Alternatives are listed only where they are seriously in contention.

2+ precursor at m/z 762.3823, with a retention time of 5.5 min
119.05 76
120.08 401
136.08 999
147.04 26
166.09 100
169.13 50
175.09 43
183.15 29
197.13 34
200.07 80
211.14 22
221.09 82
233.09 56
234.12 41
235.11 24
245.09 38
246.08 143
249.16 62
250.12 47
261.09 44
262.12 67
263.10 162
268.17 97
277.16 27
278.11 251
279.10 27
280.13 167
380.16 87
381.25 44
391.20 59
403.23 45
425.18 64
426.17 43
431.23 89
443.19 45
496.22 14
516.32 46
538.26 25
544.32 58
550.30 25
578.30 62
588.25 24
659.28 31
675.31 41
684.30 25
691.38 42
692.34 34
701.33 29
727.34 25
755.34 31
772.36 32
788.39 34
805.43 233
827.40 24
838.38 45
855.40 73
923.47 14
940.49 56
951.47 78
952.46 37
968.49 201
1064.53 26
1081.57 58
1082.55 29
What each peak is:
ion	m/z
y1+	166.09
y2+	280.13
y3+	443.19
b2+	211.14
b4+	381.25
b5+	544.32
b6+	691.38
b7+	805.43
b8+	968.49
b9+	1081.57
y2-H2O+	262.12
y2-NH3+	263.10
y3-H2O+	425.18
y3-NH3+	426.17
y4-H2O+	538.26
b7-NH3+	788.39
b8-NH3+	951.47
a2+	183.15
a5+	516.32
a8+	940.49
internal PV-CO	169.13
internal PV	197.13
internal AY	235.11
internal YI-CO	249.16
internal NY-CO	250.12
internal PVA	268.17
internal YI	277.16
internal NY	278.11
internal NYI	391.20
internal PVAY	431.23
internal AYFN	496.22
internal PVAYF	578.30
internal YFNY	588.25
internal PVAYFN	692.34
Imm-F	120.08
Imm-Y	136.08
Best candidate: LPVAYFNYIYNF
Probability correct: 0.99
Error: +0.3 ppm
Intensity explained: 75%
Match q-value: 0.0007
Stretches of unproven order: L1-P2, V3-A4

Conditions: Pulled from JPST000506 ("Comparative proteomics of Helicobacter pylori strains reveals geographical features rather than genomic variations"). Peptides were produced with trypsin as the protease.